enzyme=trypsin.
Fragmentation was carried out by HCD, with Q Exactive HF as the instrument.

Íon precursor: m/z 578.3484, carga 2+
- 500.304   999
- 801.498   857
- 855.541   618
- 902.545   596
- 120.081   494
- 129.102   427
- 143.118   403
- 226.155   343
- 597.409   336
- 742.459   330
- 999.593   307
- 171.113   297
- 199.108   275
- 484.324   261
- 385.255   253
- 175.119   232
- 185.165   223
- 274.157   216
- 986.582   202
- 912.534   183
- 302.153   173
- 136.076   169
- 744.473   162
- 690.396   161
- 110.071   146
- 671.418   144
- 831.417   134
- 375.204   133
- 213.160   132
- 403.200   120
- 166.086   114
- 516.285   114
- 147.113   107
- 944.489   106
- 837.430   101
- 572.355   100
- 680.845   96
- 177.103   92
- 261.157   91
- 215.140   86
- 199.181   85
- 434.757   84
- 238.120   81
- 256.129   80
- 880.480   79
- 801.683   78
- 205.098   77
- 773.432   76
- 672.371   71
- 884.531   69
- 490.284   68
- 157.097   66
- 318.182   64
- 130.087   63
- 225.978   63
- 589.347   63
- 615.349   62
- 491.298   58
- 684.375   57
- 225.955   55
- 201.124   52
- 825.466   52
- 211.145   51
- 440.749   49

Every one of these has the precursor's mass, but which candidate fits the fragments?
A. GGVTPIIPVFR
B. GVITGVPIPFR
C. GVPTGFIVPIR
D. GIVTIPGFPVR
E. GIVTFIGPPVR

C.

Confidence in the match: near certain, 99%
Fragment assignments: 500.304 y9^2+, 801.498 y7, 902.545 y8, 120.081 immonium F, 129.102 a2, 226.155 a3, 597.409 y5, 999.593 y9, 171.113 int. PT-28, 199.108 int. PT, 484.324 y4, 385.255 y3, 175.119 y1, 185.165 int. IV-28, 744.473 y6, 213.160 int. IV, 403.200 int. PTGF, 516.285 int. PTGFI, 238.120 int. PTG-18, 256.129 int. PTG, 672.371 b7, 884.531 y8-18, 157.097 b2, 615.349 int. PTGFIV, 491.298 y9-18^2+, 211.145 int. PI
Probably mixed in: GFLM[+15.9949]TVIAMR (2+, m/z 577.81): 205.098 b2, 318.182 b3, 490.284 y4, 589.347 y5, 690.396 y6, 837.430 y7